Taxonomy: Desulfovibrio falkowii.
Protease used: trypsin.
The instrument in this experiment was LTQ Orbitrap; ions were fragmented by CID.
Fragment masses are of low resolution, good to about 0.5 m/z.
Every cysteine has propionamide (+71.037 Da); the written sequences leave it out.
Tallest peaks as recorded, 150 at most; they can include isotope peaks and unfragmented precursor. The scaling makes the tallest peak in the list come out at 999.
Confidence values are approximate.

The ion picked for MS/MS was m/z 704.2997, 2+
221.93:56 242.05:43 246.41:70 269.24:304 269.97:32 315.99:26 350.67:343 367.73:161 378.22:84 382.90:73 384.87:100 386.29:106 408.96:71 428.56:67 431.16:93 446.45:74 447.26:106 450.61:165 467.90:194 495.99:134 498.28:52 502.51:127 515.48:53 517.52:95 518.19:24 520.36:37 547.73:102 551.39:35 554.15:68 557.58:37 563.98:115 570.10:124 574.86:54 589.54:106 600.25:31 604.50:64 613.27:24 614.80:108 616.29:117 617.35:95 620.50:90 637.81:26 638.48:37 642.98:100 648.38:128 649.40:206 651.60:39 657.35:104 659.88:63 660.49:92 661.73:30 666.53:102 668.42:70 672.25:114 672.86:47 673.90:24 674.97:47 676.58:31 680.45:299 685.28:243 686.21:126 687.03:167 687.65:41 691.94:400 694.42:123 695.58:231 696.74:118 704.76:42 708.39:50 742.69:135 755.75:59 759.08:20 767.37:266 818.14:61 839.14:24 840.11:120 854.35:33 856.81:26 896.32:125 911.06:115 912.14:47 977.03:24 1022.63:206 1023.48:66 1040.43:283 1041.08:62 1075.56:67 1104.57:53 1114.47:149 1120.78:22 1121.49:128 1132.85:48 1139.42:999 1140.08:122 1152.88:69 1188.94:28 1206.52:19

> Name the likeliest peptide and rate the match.
1) HMVEGSTDGAM[Oxidation]EK	98%

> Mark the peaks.
b2 269.24, y5 551.39, b5 554.15, a6 613.27, y6-H2O 648.38, y6 666.53, precursor-H2O^2 695.58, y7 767.37, y8 854.35, b9-H2O 896.32, y10 1040.43, b11-H2O 1114.47, y11-H2O 1121.49, y11 1139.42

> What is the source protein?
Desulfoferrodoxin (Defa_01790, A0ABQ0E4V9), residues 36 to 48.

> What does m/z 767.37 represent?
m/z 767.37 is due to y7, that is, the last 7 residues (TDGAMEK), charge 1+.